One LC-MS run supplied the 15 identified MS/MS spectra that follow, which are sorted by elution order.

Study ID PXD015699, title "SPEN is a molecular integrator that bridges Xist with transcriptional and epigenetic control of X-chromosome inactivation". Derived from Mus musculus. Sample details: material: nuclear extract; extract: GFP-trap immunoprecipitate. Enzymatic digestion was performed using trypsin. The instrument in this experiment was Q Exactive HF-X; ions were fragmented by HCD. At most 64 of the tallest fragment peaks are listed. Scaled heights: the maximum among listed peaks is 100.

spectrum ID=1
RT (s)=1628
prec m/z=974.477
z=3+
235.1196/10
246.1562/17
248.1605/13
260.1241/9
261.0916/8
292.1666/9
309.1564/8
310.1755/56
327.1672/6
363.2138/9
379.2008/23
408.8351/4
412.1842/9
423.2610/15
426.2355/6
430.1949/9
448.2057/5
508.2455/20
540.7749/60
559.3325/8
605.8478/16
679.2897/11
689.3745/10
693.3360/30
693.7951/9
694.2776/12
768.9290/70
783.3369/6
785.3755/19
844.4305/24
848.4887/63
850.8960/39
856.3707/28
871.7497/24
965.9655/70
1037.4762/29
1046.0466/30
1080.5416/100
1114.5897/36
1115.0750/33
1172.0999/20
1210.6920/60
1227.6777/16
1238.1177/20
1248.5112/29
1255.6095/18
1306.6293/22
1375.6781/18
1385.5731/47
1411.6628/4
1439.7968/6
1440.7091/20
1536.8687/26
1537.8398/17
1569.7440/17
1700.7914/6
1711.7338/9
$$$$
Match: TASSTMDHSTTQHPTQPHKPSQLIYK
Posterior probability: 90%
Alternatives: none
PTMs: none; Precursor neutral mass: 2920.409 Da
Annotated peaks: 768.93 y13++ | 848.49 y7 | 1210.69 y10 | 310.18 y2 | 1385.57 b13 | 1114.59 y19++ | 1046.05 y18++ | 1248.51 b12 | 1037.48 b19++ | 856.37 b16++ | 1536.87 y13 | 1306.63 b24++ | 1172.10 y20++ | 605.85 y10++ | 423.26 y3 | 694.28 b7 | 689.37 int(PTQPHK) | 235.12 int(HP) | 430.19 b5-H2O | 260.12 b3 | 1711.73 b16 | 292.17 y2-H2O | 363.21 int(PHK) | 309.16 int(PTQ-H2O) | 783.34 b15-H2O++ | 426.24 int(PSQL) | 327.17 int(PTQ) | 1439.80 y12 | 448.21 b5

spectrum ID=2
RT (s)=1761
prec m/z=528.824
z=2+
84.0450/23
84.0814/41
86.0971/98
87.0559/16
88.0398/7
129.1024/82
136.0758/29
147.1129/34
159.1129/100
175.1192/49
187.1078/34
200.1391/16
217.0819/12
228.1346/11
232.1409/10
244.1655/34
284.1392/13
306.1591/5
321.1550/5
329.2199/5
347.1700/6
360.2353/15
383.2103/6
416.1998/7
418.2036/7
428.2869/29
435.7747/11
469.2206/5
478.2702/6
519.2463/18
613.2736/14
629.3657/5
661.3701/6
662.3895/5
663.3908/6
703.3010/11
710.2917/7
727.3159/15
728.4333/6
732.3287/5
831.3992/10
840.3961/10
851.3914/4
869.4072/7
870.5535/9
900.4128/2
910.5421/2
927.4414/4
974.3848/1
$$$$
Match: SVNSKIPALK
Posterior probability: 90%
Alternatives: none
PTMs: none; Protein match: Kinesin-like protein KIF2C (Kif2c, Q922S8); Precursor neutral mass: 1055.633 Da
Annotated peaks: 159.11 a2 | 86.10 imm(L/I) | 129.10 y1-H2O | 84.08 imm(K-NH3) | 147.11 y1 | 187.11 b2 | 428.29 y4 | 87.06 imm(N) | 435.77 y8++ | 329.22 int(SKI) | 629.37 b6 | 910.54 b9

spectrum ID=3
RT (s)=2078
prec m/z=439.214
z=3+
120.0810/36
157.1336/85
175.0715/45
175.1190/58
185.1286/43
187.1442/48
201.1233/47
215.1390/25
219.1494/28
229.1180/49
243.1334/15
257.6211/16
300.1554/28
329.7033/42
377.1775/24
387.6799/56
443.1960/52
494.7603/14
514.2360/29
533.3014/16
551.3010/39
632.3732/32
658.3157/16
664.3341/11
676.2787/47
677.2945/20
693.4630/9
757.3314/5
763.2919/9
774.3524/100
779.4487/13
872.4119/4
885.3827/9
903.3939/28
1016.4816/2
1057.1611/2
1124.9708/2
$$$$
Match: LDAIEPYHSDR
Posterior probability: 99%
Alternatives: none
PTMs: none; Protein match: Ankyrin repeat domain-containing protein 11 (Ankrd11, E9Q4F7); Precursor neutral mass: 1314.620 Da
Annotated peaks: 774.35 y6 | 157.13 int(AI-CO) | 175.12 y1 | 387.68 y6++ | 443.20 y7-H2O++ | 229.12 b2 | 201.12 a2 | 185.13 int(AI) | 514.24 y4 | 903.39 y7 | 300.16 b3 | 215.14 int(IE-CO) | 377.18 y3 | 677.29 y5 | 658.32 precursor++ | 257.62 y4++ | 243.13 int(IE) | 885.38 y7-H2O | 757.33 y6-NH3 | 1016.48 y8

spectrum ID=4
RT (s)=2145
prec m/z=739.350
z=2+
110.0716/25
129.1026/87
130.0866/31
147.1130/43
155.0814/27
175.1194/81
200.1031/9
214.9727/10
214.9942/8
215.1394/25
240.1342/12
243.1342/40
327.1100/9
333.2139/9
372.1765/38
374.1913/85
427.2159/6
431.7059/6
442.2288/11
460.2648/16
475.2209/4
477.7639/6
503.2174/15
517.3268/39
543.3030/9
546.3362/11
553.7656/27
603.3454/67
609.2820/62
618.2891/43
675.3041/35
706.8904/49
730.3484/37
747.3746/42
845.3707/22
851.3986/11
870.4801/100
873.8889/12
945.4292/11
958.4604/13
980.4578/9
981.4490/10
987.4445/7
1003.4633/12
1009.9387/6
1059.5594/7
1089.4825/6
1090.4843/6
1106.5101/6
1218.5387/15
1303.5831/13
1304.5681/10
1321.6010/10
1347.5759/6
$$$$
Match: IEEMLDSAERER
Posterior probability: 99%
Alternatives: none
PTMs: none; Protein match: Double-strand break repair protein MRE11 (Mre11, Q61216); Precursor neutral mass: 1476.685 Da
Annotated peaks: 374.19 y6++ | 175.12 y1 | 609.28 y10-H2O++ | 618.29 y10++ | 747.37 y6 | 243.13 b2 | 372.18 b3 | 730.35 precursor-H2O++ | 553.77 y9++ | 215.14 a2 | 845.37 y7-NH3 | 460.26 y3 | 1218.54 y10-NH3 | 503.22 b4 | 1303.58 b11 | 958.46 y8-NH3 | 1347.58 y11-NH3 | 431.71 y7++ | 475.22 a4

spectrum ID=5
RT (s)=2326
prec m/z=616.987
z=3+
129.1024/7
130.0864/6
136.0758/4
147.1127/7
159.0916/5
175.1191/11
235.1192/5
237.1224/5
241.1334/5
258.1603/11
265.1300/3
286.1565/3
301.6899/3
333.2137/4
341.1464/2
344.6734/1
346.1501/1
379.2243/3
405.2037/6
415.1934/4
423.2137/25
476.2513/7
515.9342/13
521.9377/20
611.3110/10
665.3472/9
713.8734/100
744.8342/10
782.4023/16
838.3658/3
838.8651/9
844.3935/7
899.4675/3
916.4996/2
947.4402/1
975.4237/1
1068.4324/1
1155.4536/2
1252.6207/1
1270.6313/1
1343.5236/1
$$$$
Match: WVHPENAVNAEASLRR
Posterior probability: 90%
Alternatives: none
PTMs: none; Protein match: Probable JmjC domain-containing histone demethylation protein 2C (Jmjd1c, Q69ZK6); Precursor neutral mass: 1847.939 Da
Annotated peaks: 713.87 y13++ | 423.21 b3 | 521.94 y14+++ | 782.40 y14++ | 175.12 y1 | 258.16 a2 | 611.31 precursor-NH3+++ | 665.35 y12++ | 476.25 y13+++ | 405.20 b3-H2O | 235.12 int(HP) | 159.09 imm(W) | 301.69 y5++ | 899.47 y8-NH3 | 286.16 b2 | 341.15 int(PEN) | 916.50 y8

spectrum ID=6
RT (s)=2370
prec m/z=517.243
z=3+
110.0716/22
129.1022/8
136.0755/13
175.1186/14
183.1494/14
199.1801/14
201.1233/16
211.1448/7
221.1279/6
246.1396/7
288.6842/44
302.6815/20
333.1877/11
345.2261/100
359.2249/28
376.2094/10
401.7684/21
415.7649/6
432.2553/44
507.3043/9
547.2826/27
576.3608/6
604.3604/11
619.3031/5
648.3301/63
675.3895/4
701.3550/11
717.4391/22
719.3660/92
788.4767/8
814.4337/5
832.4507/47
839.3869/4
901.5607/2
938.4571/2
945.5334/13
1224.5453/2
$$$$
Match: DLPNGDVDEYEKR
Posterior probability: 90%
Alternatives: none
PTMs: none; Protein match: ATP-dependent RNA helicase DDX50 (Ddx50, Q99MJ9); Precursor neutral mass: 1548.707 Da
Annotated peaks: 432.26 y3 | 201.12 a2 | 175.12 y1 | 136.08 imm(Y) | 839.39 y6 | 938.46 y7 | 1224.55 y10
Probably mixed in: HGKAPILIATDVASR, charge 3, m/z 516.97; its peaks: 333.19 y3 | 547.28 y5 | 648.33 y6 | 717.44 b7 | 719.37 y7 | 832.45 y8 | 901.56 b9 | 945.53 y9

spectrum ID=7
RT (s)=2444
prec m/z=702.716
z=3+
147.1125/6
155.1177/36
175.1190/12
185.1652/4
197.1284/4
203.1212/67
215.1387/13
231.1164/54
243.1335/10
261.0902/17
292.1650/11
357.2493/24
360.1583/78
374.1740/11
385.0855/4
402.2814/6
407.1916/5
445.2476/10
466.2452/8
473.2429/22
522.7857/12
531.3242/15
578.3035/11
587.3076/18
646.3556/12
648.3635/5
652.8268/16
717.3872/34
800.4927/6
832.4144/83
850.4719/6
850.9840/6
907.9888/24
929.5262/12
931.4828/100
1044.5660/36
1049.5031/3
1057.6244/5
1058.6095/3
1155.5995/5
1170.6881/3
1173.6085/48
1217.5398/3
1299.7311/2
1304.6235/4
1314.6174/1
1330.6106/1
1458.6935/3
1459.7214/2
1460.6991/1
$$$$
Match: YKDGTELELKESDIKPLK
Posterior probability: 90%
Alternatives: none
PTMs: none; Protein match: Delta(14)-sterol reductase LBR (Lbr, Q3U9G9); Precursor neutral mass: 2105.126 Da
Annotated peaks: 907.99 y16++ | 357.25 y3 | 929.53 y8 | 292.17 b2 | 850.47 y15++ | 147.11 y1 | 800.49 y7 | 648.36 y17+++ | 1057.62 y9 | 407.19 b3 | 1049.50 b9
Probably mixed in: VMEIVDADEKVR, charge 2, m/z 702.36; its peaks: 175.12 y1 | 231.12 b2 | 360.16 b3 | 402.28 y3 | 473.24 b4 | 531.32 y4 | 717.39 y6 | 832.41 y7 | 931.48 y8 | 1044.57 y9 | 1173.61 y10

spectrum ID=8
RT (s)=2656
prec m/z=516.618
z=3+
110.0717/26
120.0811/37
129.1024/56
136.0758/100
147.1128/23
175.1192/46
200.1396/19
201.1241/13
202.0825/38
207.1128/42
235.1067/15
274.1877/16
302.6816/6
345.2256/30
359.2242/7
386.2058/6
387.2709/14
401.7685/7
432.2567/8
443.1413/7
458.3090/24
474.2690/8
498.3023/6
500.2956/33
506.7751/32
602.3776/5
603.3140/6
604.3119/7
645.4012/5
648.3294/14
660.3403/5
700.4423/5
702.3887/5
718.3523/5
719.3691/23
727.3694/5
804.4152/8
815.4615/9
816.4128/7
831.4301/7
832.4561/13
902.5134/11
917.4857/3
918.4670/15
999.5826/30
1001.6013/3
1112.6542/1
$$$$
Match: YASNLPGSLLKEQK
Posterior probability: 90%
Alternatives: none
PTMs: none; Protein match: Lysine-specific demethylase 2B (Kdm2b, Q6P1G2); Precursor neutral mass: 1546.832 Da
Annotated peaks: 136.08 imm(Y) | 129.10 y1-H2O | 207.11 a2 | 500.30 y9++ | 999.58 y9 | 147.11 y1 | 235.11 b2 | 902.51 y8 | 386.21 y3-H2O | 645.40 y5 | 1112.65 y10

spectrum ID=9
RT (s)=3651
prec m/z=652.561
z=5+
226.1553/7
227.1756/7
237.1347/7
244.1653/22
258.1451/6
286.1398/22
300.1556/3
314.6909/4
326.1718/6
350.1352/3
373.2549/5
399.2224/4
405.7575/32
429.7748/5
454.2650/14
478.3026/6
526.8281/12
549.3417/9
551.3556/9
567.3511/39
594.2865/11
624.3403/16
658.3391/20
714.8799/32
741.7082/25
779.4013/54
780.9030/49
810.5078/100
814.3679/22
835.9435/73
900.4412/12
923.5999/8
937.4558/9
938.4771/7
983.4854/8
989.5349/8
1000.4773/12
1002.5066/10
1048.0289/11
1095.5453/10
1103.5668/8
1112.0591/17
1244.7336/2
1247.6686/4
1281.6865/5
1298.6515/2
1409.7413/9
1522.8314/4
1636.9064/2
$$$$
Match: GYEEVHVPALKPKPFGSEEQLLPVEKLPK
Posterior probability: 90%
Alternatives: none
PTMs: none; Protein match: U5 small nuclear ribonucleoprotein 200 kDa helicase (Snrnp200, Q6P4T2); Precursor neutral mass: 3257.769 Da
Annotated peaks: 810.51 y7 | 779.40 b21+++ | 567.35 int(PVEKL) | 405.76 y7++ | 741.71 b20+++ | 244.17 y2 | 814.37 b7 | 1112.06 b20++ | 454.27 int(PVEK) | 1048.03 b19++ | 1095.55 b10 | 923.60 y8 | 226.16 y2-H2O | 326.17 int(PVE) | 350.14 b3

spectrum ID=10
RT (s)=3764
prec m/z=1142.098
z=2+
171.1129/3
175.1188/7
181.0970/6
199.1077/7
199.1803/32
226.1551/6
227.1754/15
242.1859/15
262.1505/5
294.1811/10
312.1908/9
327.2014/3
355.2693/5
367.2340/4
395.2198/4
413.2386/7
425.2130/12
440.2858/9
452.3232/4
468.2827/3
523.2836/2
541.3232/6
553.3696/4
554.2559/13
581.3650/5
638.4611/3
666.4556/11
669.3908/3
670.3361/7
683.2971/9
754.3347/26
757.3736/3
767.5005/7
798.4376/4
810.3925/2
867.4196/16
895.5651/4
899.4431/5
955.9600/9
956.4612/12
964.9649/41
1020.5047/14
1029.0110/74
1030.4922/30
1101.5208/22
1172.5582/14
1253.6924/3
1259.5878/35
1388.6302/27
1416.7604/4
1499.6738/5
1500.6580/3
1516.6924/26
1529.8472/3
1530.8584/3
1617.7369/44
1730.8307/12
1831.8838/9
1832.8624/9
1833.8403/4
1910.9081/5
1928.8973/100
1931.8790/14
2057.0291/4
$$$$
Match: IIKPTLTQESAAYIAEEYSR
Posterior probability: 99%
Alternatives: none
PTMs: none; Protein match: DNA replication licensing factor MCM3 (Mcm3, P25206); Precursor neutral mass: 2282.181 Da
Annotated peaks: 1029.01 y18++ | 1617.74 y14 | 964.96 y17++ | 1259.59 y11 | 199.18 a2 | 1030.49 y8 | 1388.63 y12 | 754.33 y6 | 1516.69 y13 | 1101.52 y9 | 867.42 y7 | 227.18 b2 | 242.19 int(IK) | 1172.56 y10 | 1020.50 y18-NH3++ | 554.26 y4 | 425.21 y3 | 1730.83 y15 | 956.46 y17-H2O++ iso1 | 666.46 b6 | 294.18 int(PTL-H2O) | 312.19 int(PTL) | 1831.88 y16 | 683.30 y5 | 440.29 int(IKPT) | 955.96 y17-H2O++ | 199.11 int(PT) | 670.34 int(PTLTQE) | 413.24 int(PTLT) | 175.12 y1 | 767.50 b7 | 181.10 int(PT-H2O) | 226.16 int(KP) | 262.15 y2 | 1910.91 y17-H2O | 355.27 b3 | 1499.67 y13-NH3 | 553.37 b5 | 2057.03 y18 | 452.32 b4 | 895.57 b8 | 1416.76 b13 | 327.20 int(KPT) | 638.46 a6 | 171.11 int(PT-CO) | 1530.86 b14 iso1 | 1529.85 b14

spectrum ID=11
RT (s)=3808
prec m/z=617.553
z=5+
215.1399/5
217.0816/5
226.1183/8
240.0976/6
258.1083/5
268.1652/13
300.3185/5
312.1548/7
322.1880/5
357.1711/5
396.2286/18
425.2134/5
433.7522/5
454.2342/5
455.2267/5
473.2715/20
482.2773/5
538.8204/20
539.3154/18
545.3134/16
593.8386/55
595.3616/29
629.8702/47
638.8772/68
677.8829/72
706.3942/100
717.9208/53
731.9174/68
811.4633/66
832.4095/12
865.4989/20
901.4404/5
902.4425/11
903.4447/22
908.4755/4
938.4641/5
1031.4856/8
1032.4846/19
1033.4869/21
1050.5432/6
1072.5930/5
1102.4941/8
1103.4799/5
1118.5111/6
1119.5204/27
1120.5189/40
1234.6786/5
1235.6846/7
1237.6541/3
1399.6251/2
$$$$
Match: RAIRPGTGGPLLSWPLGPAPPPRPPQLER
Posterior probability: 90%
Alternatives: none
PTMs: none; Protein match: F-box/LRR-repeat protein 19 (Fbxl19, Q6PB97); Precursor neutral mass: 3082.729 Da
Annotated peaks: 706.39 y13++ | 677.88 y12++ | 731.92 b14++ | 638.88 b13++ | 811.46 y15++ | 593.84 y10++ | 629.87 b13-H2O++ | 595.36 b12++ | 538.82 b11++ | 865.50 b17++ | 473.27 b10-H2O++ | 396.23 y10+++ | 268.17 int(GPL) | 226.12 int(PQ) | 433.75 b9++ | 1072.59 y9-NH3 | 482.28 b10++

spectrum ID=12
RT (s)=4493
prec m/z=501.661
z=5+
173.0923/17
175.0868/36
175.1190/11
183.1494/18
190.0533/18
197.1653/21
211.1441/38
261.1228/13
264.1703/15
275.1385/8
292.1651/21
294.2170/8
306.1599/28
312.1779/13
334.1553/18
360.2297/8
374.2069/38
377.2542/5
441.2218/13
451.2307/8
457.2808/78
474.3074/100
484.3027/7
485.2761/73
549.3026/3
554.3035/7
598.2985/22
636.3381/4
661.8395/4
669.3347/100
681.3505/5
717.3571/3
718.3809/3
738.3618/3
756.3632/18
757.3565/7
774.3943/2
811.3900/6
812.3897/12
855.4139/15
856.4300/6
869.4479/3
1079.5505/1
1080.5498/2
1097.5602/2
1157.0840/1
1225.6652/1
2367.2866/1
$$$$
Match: AEGDLIHQSQSLKDLISDLEHR
Posterior probability: 90%
Alternatives: none
PTMs: none; Protein match: Tripartite motif-containing protein 6 (Trim6, Q8BGE7); Precursor neutral mass: 2503.269 Da
Annotated peaks: 669.33 y5 | 457.28 int(QSLK) | 756.36 y6 | 173.09 a2 | 312.18 y2 | 441.22 y3 | 175.12 y1 | 554.30 y4 | 869.45 y7 | 1097.56 y9 | 1079.55 y9-H2O | 1225.67 y10

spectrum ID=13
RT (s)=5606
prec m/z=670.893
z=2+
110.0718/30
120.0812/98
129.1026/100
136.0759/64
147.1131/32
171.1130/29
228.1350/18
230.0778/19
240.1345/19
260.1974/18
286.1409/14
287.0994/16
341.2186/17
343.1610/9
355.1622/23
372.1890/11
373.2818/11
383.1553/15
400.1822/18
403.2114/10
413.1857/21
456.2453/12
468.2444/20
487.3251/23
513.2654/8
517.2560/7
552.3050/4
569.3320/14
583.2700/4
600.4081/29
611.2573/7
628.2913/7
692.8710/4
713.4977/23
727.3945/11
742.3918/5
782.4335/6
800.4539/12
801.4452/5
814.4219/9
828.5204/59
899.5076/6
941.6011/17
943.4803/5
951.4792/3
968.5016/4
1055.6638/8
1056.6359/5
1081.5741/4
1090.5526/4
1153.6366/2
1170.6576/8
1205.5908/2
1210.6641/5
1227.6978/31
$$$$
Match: IGDNLDILNLLK
Posterior probability: 99%
Alternatives: none
PTMs: none; Protein match: Uveal autoantigen with coiled-coil domains and ankyrin repeats (Uaca, Q8CGB3); Precursor neutral mass: 1339.771 Da
Annotated peaks: 129.10 y1-H2O | 828.52 y7 | 147.11 y1 | 1227.70 y11 | 600.41 y5 | 171.11 b2 | 487.33 y4 | 713.50 y6 | 260.20 y2 | 400.18 b4 | 941.60 y8 | 341.22 int(ILN) | 287.10 int(GDN) | 383.16 b4-NH3 | 286.14 b3 | 456.25 int(NLDI) | 372.19 a4 | 373.28 y3 | 343.16 int(DNL) | 1055.66 y9 | 513.27 b5 | 1170.66 y10 | 611.26 b6-NH3 | 628.29 b6 | 1210.66 y11-NH3 | 968.50 b9 | 1081.57 b10 | 951.48 b9-NH3 | 1153.64 y10-NH3

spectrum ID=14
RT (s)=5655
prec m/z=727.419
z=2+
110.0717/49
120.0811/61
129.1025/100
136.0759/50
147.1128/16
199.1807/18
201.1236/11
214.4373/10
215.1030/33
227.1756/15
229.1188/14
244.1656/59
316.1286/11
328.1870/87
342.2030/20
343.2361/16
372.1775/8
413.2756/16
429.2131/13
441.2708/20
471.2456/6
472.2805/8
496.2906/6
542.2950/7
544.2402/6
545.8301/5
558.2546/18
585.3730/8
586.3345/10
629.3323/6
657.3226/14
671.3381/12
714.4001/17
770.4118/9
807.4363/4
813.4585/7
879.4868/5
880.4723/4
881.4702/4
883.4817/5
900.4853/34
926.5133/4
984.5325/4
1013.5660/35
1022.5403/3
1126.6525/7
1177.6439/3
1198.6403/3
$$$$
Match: VDLIIWEIEVPK
Posterior probability: 99%
Alternatives: none
PTMs: none; Protein match: A-kinase anchor protein 1, mitochondrial (Akap1, O08715); Precursor neutral mass: 1452.823 Da
Annotated peaks: 129.10 y1-H2O | 328.19 b3 | 244.17 y2 | 1013.57 y8 | 900.49 y7 | 215.10 b2 | 441.27 b4 | 342.20 int(DLI) | 558.25 int(WEIE) | 714.40 y6 | 147.11 y1 | 343.24 y3 | 413.28 a4 | 429.21 int(IWE) | 372.18 int(EIE) | 472.28 y4 | 1126.65 y9 | 542.30 int(IIWE) | 471.25 int(EIEV)

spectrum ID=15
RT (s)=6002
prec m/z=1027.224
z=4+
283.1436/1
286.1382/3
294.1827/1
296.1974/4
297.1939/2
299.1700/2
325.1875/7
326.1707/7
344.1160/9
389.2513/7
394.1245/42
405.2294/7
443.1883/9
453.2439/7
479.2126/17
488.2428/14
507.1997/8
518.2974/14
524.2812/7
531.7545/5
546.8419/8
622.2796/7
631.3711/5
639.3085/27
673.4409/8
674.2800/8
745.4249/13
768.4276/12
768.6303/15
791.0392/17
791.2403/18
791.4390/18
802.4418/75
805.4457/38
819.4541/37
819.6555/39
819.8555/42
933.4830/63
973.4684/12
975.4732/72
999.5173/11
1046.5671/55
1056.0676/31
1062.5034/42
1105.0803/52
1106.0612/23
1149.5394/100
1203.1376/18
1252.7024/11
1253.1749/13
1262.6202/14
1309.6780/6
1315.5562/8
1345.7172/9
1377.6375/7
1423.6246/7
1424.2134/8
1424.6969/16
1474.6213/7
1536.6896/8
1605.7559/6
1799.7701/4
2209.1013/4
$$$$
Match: YDDIPVEATGNNCPPHIESFSDVEMGEIIMGNIELTR
Posterior probability: 90%
Alternatives: none
PTMs: none; Precursor neutral mass: 4104.867 Da
Annotated peaks: 802.44 y7 | 933.48 y8 | 1046.57 y9 | 394.12 b3 | 1062.50 y19-NH3++ | 518.30 y4 | 745.42 y6 | 1345.72 y12 | 389.25 y3 | 326.17 int(DIP)